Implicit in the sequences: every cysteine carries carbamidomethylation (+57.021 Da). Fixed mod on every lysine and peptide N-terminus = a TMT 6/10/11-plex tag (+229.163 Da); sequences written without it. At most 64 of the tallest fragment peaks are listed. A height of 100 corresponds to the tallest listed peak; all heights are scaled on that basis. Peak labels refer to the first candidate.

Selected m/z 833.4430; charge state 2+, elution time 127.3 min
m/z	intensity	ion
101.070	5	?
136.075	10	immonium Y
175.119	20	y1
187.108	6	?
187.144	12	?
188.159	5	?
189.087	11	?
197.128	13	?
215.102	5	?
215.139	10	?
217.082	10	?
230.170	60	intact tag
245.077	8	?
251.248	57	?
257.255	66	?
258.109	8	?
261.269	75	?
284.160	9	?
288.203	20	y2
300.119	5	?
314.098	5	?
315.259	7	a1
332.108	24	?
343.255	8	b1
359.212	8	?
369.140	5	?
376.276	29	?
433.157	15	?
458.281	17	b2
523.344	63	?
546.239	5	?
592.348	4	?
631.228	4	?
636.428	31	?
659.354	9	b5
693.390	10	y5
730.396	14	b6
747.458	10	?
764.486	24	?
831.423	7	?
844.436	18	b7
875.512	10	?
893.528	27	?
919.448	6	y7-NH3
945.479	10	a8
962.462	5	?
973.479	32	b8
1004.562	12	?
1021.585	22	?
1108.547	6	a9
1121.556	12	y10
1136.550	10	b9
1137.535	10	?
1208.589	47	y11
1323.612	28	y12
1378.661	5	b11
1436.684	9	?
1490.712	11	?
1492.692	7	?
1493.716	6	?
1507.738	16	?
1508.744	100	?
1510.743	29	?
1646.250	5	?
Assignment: IDSGGANEYIELR
How sure: 90%
Other contenders: n/a
Modified residues: only the fixed ones; Chemical formula: C69[13C]4H117N18[15N]O25; Precursor mass error: +8.5 ppm; Backbone bonds with an ion: 10 of 12; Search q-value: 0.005; Taxon: Mytilus galloprovincialis; Stretches of unproven order: I10-E11

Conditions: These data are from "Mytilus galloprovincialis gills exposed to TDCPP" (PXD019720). Sample organism: Mytilus galloprovincialis. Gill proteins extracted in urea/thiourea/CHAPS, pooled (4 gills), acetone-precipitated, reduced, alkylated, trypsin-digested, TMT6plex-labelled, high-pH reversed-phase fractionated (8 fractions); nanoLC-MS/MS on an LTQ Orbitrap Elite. Sample conditions: run type: fraction series; material: gills; mixed conditions: control, solvent control (acetone) and TDCPP 10 µg/L at 7 and 28 days; extract: high pH reversed-phase peptide fraction; fraction: fraction 2. Protein digestion was performed with trypsin. The data come from LTQ Orbitrap Elite.